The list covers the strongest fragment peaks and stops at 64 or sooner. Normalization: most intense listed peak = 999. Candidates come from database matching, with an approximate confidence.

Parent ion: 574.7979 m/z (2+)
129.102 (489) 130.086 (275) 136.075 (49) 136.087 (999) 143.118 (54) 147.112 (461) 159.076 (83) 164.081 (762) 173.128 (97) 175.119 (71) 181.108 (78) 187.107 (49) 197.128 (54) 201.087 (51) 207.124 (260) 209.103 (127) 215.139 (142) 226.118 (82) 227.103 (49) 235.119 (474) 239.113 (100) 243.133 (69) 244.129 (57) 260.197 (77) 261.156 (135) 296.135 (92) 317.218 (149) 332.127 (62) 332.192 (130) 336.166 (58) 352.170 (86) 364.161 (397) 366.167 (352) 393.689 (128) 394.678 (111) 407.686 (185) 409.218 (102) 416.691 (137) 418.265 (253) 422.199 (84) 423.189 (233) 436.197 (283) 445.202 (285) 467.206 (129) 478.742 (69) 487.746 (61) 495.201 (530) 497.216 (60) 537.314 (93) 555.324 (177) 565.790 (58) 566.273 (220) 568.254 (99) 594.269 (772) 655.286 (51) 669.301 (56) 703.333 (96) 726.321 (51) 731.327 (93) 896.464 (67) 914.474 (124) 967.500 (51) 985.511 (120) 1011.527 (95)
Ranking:
#1 (+26.02)-HAEMVHTGLK 90%
Mods: an acetaldehyde adduct on the N-terminus | Mass error: +0.4 ppm | Measured neutral mass: 1147.581 Da
Fragment annotation: y1 = 147.112, y2 = 260.197, y3 = 317.218, y4 = 418.265, y5 = 555.324, y8 = 914.474, y9 = 985.511, b1 = 164.081, b2 = 235.119, b3 = 364.161, b4 = 495.201, b5 = 594.269, b6 = 731.327, b6++ = 366.167, b7++ = 416.691, b8++ = 445.202, y1-H2O = 129.102, y1-NH3 = 130.086, y5-H2O = 537.314, y8-H2O = 896.464, y9-H2O = 967.500, b7-H2O++ = 407.686, b8-H2O++ = 436.197, a1 = 136.087, a2 = 207.124, a3 = 336.166, a4 = 467.206, a5 = 566.273, a6 = 703.333, precursor-H2O++ = 565.790, internal-TG = 159.076, internal-AE = 201.087, internal-HT = 239.113, internal-HTG = 296.135, internal-AEM = 332.127, internal-HTGL = 409.218, internal-EMVH = 497.216

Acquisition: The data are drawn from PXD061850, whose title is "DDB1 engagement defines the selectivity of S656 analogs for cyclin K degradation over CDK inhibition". Source organism: Homo sapiens. Experimental condition: strain: OCI-AML5; material: cells. Digestion was done with trypsin. Measured on Q Exactive HF (HCD).